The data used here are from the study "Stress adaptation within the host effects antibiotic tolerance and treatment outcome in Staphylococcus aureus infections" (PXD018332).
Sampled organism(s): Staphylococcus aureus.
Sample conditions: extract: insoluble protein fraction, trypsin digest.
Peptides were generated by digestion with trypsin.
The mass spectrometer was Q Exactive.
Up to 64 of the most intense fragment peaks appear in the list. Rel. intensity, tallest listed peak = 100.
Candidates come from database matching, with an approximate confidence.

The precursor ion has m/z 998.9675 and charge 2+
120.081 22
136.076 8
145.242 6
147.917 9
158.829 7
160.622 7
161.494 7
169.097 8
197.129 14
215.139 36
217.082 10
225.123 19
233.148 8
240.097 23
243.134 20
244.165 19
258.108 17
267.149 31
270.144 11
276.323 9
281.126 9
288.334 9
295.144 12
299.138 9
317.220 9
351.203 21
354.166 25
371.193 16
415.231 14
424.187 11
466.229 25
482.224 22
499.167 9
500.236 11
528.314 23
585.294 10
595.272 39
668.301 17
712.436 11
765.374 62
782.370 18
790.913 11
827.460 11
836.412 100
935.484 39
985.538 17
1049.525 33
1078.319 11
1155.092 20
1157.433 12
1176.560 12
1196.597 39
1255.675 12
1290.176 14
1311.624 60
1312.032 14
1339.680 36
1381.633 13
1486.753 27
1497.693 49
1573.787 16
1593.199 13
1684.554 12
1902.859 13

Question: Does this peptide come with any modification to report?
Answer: No modifications to list.

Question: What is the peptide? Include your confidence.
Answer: ELEQWDFNVAGIEDFGK (high, 99%)

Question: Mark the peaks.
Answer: 836.412 = y8; 765.374 = y7; 1311.624 = y12; 1497.693 = y13; 595.272 = y5; 935.484 = y9; 1196.597 = y11; 215.139 = a2; 1049.525 = y10; 354.166 = b3-18; 466.229 = y4; 240.097 = int(EQ-18); 120.081 = imm F; 482.224 = b4-18; 351.203 = y3; 243.134 = b2; 225.123 = b2-18; 258.108 = int(EQ); 668.301 = b5-18; 371.193 = int(LEQ); 500.236 = b4

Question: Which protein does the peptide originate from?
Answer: Response regulator protein GraR (graR, Q932F1), residues 19 to 35.

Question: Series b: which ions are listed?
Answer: b2 and b4.